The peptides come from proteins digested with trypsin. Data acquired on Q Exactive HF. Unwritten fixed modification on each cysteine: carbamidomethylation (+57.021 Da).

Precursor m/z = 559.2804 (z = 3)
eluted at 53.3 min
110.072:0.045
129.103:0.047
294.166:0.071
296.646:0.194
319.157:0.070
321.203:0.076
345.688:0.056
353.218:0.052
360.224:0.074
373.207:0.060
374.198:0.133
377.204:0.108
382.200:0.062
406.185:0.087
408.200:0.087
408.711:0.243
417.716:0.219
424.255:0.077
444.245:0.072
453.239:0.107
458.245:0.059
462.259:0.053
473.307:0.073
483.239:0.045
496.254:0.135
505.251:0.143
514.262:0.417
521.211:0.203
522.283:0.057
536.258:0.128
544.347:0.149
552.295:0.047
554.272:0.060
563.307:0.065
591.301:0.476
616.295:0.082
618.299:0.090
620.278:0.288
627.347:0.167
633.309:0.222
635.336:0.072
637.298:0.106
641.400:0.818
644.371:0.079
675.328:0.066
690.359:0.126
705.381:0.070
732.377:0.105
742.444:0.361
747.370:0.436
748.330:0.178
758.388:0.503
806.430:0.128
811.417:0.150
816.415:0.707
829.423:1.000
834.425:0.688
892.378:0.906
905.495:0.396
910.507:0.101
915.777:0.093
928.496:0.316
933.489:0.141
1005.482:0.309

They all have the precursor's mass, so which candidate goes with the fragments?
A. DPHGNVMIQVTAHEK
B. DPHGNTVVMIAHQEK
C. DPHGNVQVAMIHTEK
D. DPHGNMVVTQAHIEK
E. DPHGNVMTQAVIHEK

Pick C, DPHGNVQVAMIHTEK.

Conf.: very strong, 99%
Explained peaks:
m/z 110.072: imm H
m/z 129.103: y1-H2O
m/z 377.204: y3
m/z 406.185: internal PHGN
m/z 408.200: internal HGNV
m/z 483.239: internal MIHT
m/z 496.254: y4-H2O
m/z 505.251: internal PHGNV
m/z 514.262: y4
m/z 521.211: b5
m/z 620.278: b6
m/z 627.347: y5
m/z 633.309: internal PHGNVQ
m/z 635.336: y11++
m/z 732.377: y13++
m/z 748.330: b7
m/z 758.388: y6
m/z 811.417: y7-H2O
m/z 829.423: y7
m/z 928.496: y8
Likely also present: HRPAEVGSVTPAIAAAK, charge 3, m/z 558.98; its peaks: b2 294.166, y4 360.224, b4 462.259, y5 473.307, y6 544.347, b5 591.301, y7 641.400, y8 742.444, b8 834.425, b9 933.489